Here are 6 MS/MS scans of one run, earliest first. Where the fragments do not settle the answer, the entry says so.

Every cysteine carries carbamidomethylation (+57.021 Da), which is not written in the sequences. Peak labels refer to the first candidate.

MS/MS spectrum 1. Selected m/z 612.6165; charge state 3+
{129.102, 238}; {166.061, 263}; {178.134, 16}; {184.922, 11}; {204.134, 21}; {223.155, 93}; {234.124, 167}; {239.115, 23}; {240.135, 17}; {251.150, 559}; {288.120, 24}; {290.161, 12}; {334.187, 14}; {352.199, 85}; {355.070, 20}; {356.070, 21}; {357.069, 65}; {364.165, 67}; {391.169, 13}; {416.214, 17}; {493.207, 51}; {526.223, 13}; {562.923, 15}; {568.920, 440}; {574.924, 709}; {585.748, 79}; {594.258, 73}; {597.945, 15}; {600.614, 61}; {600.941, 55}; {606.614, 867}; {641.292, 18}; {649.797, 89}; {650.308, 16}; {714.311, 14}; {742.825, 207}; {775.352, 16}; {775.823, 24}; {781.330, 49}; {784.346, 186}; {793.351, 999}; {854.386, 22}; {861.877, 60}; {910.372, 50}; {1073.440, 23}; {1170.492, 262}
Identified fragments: 129.102 [y1-H2O+], 204.134 [y2+], 223.155 [a2+], 239.115 [int HT], 251.150 [b2+], 288.120 [int TGE], 334.187 [b3-H2O+], 352.199 [b3+], 364.165 [y3+], 391.169 [y6++], 416.214 [int TGEK], 493.207 [y4+], 574.924 [y14+++], 585.748 [y9++], 606.614 [precursor-H2O+++], 641.292 [y10-NH3++], 649.797 [y10++], 714.311 [y11++], 742.825 [y12++], 781.330 [y6+], 784.346 [y13-H2O++], 793.351 [y13++], 861.877 [y14++], 910.372 [y7+], 1073.440 [y8+], 1170.492 [y9+]
Rank 1: IHTGEKPYECKECGK
Confidence in the match: strong, 90%
Mass error: -3.6 ppm; Measured neutral mass: 1834.828 Da

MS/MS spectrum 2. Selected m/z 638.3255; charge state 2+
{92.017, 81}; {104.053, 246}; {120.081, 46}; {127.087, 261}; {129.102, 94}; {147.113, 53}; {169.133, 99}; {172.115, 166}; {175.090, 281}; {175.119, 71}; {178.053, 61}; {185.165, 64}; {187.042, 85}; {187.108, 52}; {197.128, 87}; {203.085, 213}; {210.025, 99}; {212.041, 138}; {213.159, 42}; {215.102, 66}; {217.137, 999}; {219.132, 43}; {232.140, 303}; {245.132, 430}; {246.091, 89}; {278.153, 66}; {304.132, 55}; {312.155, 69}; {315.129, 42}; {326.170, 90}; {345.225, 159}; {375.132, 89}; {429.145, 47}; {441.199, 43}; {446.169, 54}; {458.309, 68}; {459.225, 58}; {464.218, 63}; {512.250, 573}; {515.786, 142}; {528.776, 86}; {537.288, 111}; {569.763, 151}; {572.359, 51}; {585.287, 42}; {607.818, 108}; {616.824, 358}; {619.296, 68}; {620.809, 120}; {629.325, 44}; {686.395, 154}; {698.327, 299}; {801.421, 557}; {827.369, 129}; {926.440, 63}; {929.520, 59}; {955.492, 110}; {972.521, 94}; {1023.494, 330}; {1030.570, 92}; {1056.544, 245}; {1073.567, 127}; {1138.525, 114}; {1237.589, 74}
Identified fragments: 104.053 [Imm-M], 175.090 [a2+], 175.119 [y1+], 203.085 [b2+], 232.140 [y2+], 304.132 [b3+], 345.225 [y3+], 458.309 [y4+], 528.776 [y9-NH3++], 537.288 [y9++], 629.325 [precursor-H2O++], 686.395 [y6+], 801.421 [y7+], 955.492 [y8-NH3+], 972.521 [y8+], 1056.544 [y9-NH3+], 1073.567 [y9+]
Rank 1: AMTK[Carbamyl]DNNLLGR
Confidence in the match: strong, 90%
Mass error: -2.9 ppm; Measured neutral mass: 1274.636 Da

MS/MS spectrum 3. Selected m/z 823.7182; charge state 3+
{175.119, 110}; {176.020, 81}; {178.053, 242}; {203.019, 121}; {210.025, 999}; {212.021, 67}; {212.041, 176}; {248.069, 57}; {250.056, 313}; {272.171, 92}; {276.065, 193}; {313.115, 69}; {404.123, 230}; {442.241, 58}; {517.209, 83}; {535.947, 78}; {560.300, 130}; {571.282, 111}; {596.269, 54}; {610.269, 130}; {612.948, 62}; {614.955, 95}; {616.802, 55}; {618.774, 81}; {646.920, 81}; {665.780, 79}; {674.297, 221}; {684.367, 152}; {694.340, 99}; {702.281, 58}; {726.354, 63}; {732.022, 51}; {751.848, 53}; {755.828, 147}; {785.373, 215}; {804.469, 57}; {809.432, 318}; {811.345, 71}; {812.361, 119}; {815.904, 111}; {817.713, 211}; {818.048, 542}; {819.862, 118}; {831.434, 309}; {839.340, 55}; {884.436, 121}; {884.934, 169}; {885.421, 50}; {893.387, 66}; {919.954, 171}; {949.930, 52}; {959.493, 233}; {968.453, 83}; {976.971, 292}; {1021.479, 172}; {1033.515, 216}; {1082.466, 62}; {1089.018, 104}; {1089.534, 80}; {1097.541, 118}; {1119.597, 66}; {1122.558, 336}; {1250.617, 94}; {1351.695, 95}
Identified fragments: 175.119 [y1+], 248.069 [a2+], 276.065 [b2+], 404.123 [b3+], 442.241 [y4+], 517.209 [b4+], 571.282 [y5+], 610.269 [b10++], 616.802 [y10-H2O++], 665.780 [b11-NH3++], 674.297 [b11++], 684.367 [y6+], 694.340 [y11++], 702.281 [b6+], 751.848 [y12++], 755.828 [b12++], 785.373 [y19+++], 811.345 [b13-NH3++], 815.904 [y13++], 817.713 [precursor-H2O+++], 818.048 [precursor-NH3+++], 819.862 [b13++], 831.434 [y7+], 839.340 [b7+], 884.436 [y14++], 884.934 [y14++ 13C], 893.387 [b14++], 919.954 [y15++], 949.930 [b15++], 959.493 [y8+], 968.453 [y16-NH3++], 976.971 [y16++], 1033.515 [y17++], 1082.466 [b9+], 1089.018 [y18-NH3++], 1097.541 [y18++], 1122.558 [y9+], 1250.617 [y10+]
Rank 1: DCQLNAHKDHQYQFLED[Dehydrated]AVR
Confidence in the match: moderate, 80%
Measured neutral mass: 2468.133 Da

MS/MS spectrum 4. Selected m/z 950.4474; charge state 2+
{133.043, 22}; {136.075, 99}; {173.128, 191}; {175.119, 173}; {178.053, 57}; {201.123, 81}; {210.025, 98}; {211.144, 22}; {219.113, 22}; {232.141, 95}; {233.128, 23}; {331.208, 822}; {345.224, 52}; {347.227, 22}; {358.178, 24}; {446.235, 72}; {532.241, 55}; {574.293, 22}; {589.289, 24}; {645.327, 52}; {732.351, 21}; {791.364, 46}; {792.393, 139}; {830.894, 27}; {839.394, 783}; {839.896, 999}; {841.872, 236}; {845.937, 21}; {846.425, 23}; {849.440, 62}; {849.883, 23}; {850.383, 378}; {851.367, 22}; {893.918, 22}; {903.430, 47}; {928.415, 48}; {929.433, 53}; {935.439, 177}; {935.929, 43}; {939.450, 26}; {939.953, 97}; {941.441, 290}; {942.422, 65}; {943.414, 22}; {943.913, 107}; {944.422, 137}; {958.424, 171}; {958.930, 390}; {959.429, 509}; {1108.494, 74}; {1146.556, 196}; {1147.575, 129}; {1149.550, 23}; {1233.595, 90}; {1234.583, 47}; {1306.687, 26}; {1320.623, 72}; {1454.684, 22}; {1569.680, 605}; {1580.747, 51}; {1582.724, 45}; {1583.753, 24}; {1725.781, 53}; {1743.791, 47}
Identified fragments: no ion series assigned
Rank 1: unassigned
Measured neutral mass: 1898.880 Da

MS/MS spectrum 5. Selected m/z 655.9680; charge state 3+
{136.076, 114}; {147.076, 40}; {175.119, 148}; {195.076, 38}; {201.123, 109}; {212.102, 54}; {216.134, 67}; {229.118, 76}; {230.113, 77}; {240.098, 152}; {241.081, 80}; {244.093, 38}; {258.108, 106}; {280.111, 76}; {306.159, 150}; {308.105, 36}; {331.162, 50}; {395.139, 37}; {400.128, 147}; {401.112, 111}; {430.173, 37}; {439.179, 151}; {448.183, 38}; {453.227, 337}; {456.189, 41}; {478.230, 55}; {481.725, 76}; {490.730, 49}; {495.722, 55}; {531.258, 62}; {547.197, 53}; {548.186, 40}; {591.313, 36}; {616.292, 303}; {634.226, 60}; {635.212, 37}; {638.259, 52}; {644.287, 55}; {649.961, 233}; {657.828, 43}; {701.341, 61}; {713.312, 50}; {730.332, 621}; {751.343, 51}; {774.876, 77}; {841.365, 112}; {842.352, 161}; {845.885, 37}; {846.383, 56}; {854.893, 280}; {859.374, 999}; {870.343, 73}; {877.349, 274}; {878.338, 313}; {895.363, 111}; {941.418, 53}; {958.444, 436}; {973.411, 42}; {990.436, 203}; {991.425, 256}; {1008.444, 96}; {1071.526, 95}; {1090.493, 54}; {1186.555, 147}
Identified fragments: 136.076 [Imm-Y], 175.119 [y1+], 201.123 [int DI-CO], 216.134 [int SK], 229.118 [int DI], 230.113 [a2+], 240.098 [b2-H2O+], 241.081 [b2-NH3+], 244.093 [int EN], 258.108 [b2+], 280.111 [int CF-CO], 306.159 [y2+], 308.105 [int CF], 331.162 [int SKD], 395.139 [int CFS], 400.128 [b3-H2O+], 401.112 [b3-NH3+], 439.179 [b7-H2O++], 448.183 [b7++], 453.227 [y3+], 478.230 [int FSKD], 495.722 [b8-H2O++], 547.197 [b4-H2O+], 548.186 [b4-NH3+], 616.292 [y4+], 634.226 [b5-H2O+], 635.212 [b5-NH3+], 649.961 [precursor-H2O+++], 657.828 [y10++], 701.341 [y11++], 713.312 [y5-NH3+], 730.332 [y5+], 774.876 [y12++], 841.365 [y6-H2O+], 842.352 [y6-NH3+], 845.885 [y13-H2O++], 846.383 [y13-NH3++], 854.893 [y13++], 859.374 [y6+], 877.349 [b7-H2O+], 878.338 [b7-NH3+], 895.363 [b7+], 941.418 [y7-NH3+], 958.444 [y7+], 990.436 [b8-H2O+], 991.425 [b8-NH3+], 1008.444 [b8+], 1071.526 [y8+], 1090.493 [b9-NH3+], 1186.555 [y9+]
Rank 1: QQ[Deamidated]CFSKDIVENYFMR
Confidence in the match: very strong, 99%
Mass error: +3.1 ppm; Measured neutral mass: 1964.882 Da

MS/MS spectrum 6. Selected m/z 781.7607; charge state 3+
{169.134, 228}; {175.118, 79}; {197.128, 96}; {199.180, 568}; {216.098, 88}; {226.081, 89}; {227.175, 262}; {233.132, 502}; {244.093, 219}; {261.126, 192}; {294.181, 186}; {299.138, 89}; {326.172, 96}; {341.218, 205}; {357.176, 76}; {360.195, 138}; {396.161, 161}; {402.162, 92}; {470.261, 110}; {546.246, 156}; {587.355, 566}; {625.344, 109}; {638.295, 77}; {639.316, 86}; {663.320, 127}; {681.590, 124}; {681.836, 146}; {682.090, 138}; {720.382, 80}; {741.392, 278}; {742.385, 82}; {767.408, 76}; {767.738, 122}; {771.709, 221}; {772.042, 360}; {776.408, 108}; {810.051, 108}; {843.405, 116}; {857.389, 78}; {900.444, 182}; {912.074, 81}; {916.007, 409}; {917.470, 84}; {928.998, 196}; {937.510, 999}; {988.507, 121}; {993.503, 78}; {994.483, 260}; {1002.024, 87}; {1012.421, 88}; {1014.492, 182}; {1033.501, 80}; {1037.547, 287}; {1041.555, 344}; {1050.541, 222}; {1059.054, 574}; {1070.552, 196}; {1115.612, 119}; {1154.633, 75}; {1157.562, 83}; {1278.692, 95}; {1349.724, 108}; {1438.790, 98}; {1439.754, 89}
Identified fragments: 175.118 [y1+], 199.180 [a2+], 227.175 [b2+], 341.218 [b3+], 357.176 [int INE], 470.261 [b4+], 928.998 [y18-NH3++], 937.510 [y18++], 1002.024 [y19++], 1041.555 [y9-NH3+], 1050.541 [y20-NH3++], 1059.054 [y20++], 1115.612 [y10+], 1278.692 [y11+], 1349.724 [y12+]
Rank 1: IINEPTAAAIAYGLDK[Carbamyl]KVGAER
Confidence in the match: very weak, 15%
Lower-ranked matches: IINEPTAAAIAYGLDKK[Carbamyl]VGAER [very weak, 10%]
Measured neutral mass: 2342.260 Da

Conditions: Origin (species): Homo sapiens. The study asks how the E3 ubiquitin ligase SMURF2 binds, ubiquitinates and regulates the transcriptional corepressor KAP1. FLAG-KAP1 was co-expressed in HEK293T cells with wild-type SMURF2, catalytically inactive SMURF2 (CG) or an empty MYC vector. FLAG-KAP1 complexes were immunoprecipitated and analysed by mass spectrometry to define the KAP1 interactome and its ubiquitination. The sample: strain: HEK293T; material: cells; genotype: FLAG-KAP1 overexpression. Digestion protease: trypsin. Fragmentation: HCD; instrument: Q Exactive.